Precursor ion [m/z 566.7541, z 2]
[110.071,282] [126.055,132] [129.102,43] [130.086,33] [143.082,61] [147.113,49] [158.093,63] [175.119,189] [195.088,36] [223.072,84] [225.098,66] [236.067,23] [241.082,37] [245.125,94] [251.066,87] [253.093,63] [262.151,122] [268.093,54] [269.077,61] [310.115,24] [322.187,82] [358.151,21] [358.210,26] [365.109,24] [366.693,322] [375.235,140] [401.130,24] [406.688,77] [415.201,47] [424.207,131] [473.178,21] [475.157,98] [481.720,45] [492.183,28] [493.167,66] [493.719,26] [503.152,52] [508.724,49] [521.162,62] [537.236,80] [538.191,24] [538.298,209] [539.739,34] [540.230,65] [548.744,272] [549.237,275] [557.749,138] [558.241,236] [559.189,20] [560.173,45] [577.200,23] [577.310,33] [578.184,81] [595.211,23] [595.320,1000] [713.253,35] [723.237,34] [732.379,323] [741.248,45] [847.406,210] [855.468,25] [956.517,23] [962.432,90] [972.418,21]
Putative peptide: [Acetyl]-QDDHGYISR 0.99
Calculated monoisotopic mass: 1131.4945 Da; Error: -0.8 ppm; Explained intensity: 70%; Bonds covered: 8 of 8; Source protein: Alpha-crystallin A chain (CRYAA, P02489); Measured neutral mass: 1131.494 Da
Marked peaks:
[110.071,282] [H immonium] [126.055,132] [?] [129.102,43] [?] [130.086,33] [?] [143.082,61] [a1] [147.113,49] [?] [158.093,63] [y1-NH3] [175.119,189] [y1] [195.088,36] [int(HG)] [223.072,84] [?] [225.098,66] [int(DH-CO)] [236.067,23] [?] [241.082,37] [?] [245.125,94] [y2-NH3] [251.066,87] [?] [253.093,63] [int(DH)] [262.151,122] [y2] [268.093,54] [b2-H2O] [269.077,61] [b2-NH3] [310.115,24] [int(DHG)] [322.187,82] [?] [358.151,21] [int(HGY)] [358.210,26] [y3-NH3] [365.109,24] [?] [366.693,322] [y6^2+] [375.235,140] [y3] [401.130,24] [b3] [406.688,77] [?] [415.201,47] [y7-H2O^2+] [424.207,131] [y7^2+] [473.178,21] [int(DHGY)] [475.157,98] [?] [481.720,45] [y8^2+] [492.183,28] [?] [493.167,66] [?] [493.719,26] [?] [503.152,52] [?] [508.724,49] [?] [521.162,62] [b4-NH3] [537.236,80] [?] [538.191,24] [b4] [538.298,209] [y4] [539.739,34] [?] [540.230,65] [?] [548.744,272] [?] [549.237,275] [?] [557.749,138] [prec-H2O^2+] [558.241,236] [prec-NH3^2+] [559.189,20] [?] [560.173,45] [?] [577.200,23] [b5-H2O] [577.310,33] [y5-H2O] [578.184,81] [b5-NH3] [595.211,23] [b5] [595.320,1000] [y5] [713.253,35] [?] [723.237,34] [?] [732.379,323] [y6] [741.248,45] [b6-NH3] [847.406,210] [y7] [855.468,25] [?] [956.517,23] [?] [962.432,90] [y8] [972.418,21] [?]

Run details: Origin (species): Homo sapiens. Conditions of this sample: clinical group: histologically normal; time: adult; material: retina; extract: SDS-PAGE gel protein fractionation; method: gel fractionation, LTQ Orbitrap Elite; fraction: 20. The peptides come from proteins digested with trypsin. Fragmentation was done with HCD.